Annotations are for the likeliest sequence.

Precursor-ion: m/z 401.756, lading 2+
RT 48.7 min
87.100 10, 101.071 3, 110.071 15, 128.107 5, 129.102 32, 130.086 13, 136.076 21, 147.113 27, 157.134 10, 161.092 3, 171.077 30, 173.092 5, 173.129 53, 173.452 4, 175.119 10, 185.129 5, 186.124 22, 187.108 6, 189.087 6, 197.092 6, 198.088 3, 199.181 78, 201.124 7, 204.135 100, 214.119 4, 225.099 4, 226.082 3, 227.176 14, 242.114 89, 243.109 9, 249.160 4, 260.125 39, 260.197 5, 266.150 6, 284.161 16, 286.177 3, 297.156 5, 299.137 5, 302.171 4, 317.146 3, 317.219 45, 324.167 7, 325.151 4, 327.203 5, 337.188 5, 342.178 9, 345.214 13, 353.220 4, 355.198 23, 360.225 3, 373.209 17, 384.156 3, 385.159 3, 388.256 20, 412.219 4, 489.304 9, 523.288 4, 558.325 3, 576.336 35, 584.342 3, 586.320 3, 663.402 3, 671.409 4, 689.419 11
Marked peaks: y1 +K 147.11, y2 +G 204.14, y3 +I 317.22, y4 +A 388.26, y5 +T 489.30, y6 +S 576.34, y7 +L 689.42, y7 2+ 345.21, b2 +IL 227.18, y1-H2O 129.10, y1-NH3 130.09, y2-H2O 186.12, y2-NH3 187.11, y6-H2O 558.33, y7-H2O 671.41, a2 199.18, int AI-CO 157.13, int ST-CO 161.09, int ST-H2O 171.08, int TA 173.09, int LS-CO 173.13, int AI 185.13, int ST 189.09, int LS 201.12, int STA-H2O 242.11, int STA 260.13, int LST-H2O 284.16, int TAI 286.18, int LST 302.17, int LSTA 373.21
Interpretation: ILSTAIGK (99%)
Elemental formula: C36H67N9O11
Monoisotopic mass: 801.4960 Da
Bonds covered: 7 of 7
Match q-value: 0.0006
Species: Fusobacterium nucleatum
Precursor neutral mass: 801.497 Da
Residues the ladder does not order: none

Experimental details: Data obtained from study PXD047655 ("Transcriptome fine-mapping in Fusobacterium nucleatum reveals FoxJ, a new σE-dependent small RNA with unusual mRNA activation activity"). Material from Fusobacterium nucleatum subsp. nucleatum ATCC 23726 was analysed. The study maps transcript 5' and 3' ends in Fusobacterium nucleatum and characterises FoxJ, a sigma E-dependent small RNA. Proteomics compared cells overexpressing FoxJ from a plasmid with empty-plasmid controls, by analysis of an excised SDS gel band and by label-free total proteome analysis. Conditions of this sample: strain: ATCC 23726; material: cells; genome: NZ_CP028109.1. The protease used was trypsin. MS/MS on Orbitrap Fusion, fragmentation by HCD.